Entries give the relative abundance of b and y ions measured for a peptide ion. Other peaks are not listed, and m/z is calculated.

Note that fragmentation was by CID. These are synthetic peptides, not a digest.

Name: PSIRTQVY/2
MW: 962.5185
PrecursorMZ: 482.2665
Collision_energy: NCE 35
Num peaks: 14
182.08 17 y1
185.09 4 b2
281.15 9 y2
333.68 7 y5^2+
342.20 46 b6^2+
391.73 100 b7^2+
454.28 9 b4
510.26 1 y4
555.32 3 b5
666.36 7 y5
683.38 60 b6
779.44 11 y6
782.45 35 b7
866.47 10 y7

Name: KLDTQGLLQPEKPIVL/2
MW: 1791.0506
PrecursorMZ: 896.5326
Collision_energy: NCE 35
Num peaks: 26
357.21 4 b3
441.31 12 y4
569.40 7 y5
586.32 3 b5
643.34 2 b6
676.38 2 b12^2+
698.44 1 y6
724.91 2 b13^2+
756.43 13 b7
775.94 6 y14^2+
781.45 11 b14^2+
795.50 57 y7
830.99 36 b15^2+
832.49 2 y15^2+
869.51 27 b8
923.56 3 y8
997.57 100 b9
1036.64 7 y9
1094.62 1 b10
1149.72 2 y10
1206.75 8 y11
1223.66 12 b11
1334.80 3 y12
1351.76 32 b12
1435.85 9 y13
1550.88 3 y14

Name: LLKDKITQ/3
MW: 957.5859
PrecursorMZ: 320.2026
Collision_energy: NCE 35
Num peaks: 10
147.08 12 y1
227.18 12 b2
235.65 3 b4^2+
248.12 7 y2
299.70 23 b5^2+
302.67 100 y5^2+
356.24 8 b6^2+
366.72 23 y6^2+
406.77 20 b7^2+
423.26 58 y7^2+

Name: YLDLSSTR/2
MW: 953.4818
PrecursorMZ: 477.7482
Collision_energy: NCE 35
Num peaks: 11
276.17 2 y2
277.15 28 b2
363.20 10 y3
392.18 20 b3
450.23 26 y4
505.27 9 b4
563.31 15 y5
592.30 6 b5
678.34 100 y6
679.33 31 b6
791.43 4 y7

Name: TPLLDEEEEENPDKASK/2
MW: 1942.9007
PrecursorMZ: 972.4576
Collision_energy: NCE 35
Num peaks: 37
305.18 16 y3
312.19 18 b3
425.28 14 b4
433.28 50 y4
509.25 2 y9^2+
540.30 37 b5
548.30 7 y5
573.77 2 y10^2+
645.36 100 y6
669.35 20 b6
702.81 8 y12^2+
759.40 87 y7
760.32 33 y13^2+
798.39 31 b7
816.87 60 y14^2+
820.37 4 b14^2+
855.89 20 b15^2+
873.41 90 y15^2+
888.44 59 y8
899.40 21 b16^2+
921.93 65 y16^2+
927.43 36 b8
1017.48 59 y9
1056.47 33 b9
1146.53 72 y10
1185.52 56 b10
1275.57 62 y11
1299.56 76 b11
1396.61 3 b12
1404.61 77 y12
1511.64 45 b13
1519.64 95 y13
1632.72 38 y14
1639.73 16 b14
1710.77 28 b15
1745.81 13 y15
1797.80 12 b16

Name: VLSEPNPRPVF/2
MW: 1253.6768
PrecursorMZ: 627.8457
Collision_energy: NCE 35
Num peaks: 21
213.16 11 b2
300.19 5 b3
362.21 11 y3
413.73 32 y7^2+
429.23 17 b4
478.25 2 y8^2+
495.77 2 b9^2+
518.31 3 y4
521.77 12 y9^2+
526.29 1 b5
545.31 24 b10^2+
578.31 6 y10^2+
615.36 21 y5
640.33 7 b6
729.40 4 y6
737.38 1 b7
826.46 100 y7
893.48 17 b8
955.50 6 y8
1042.53 40 y9
1089.61 2 b10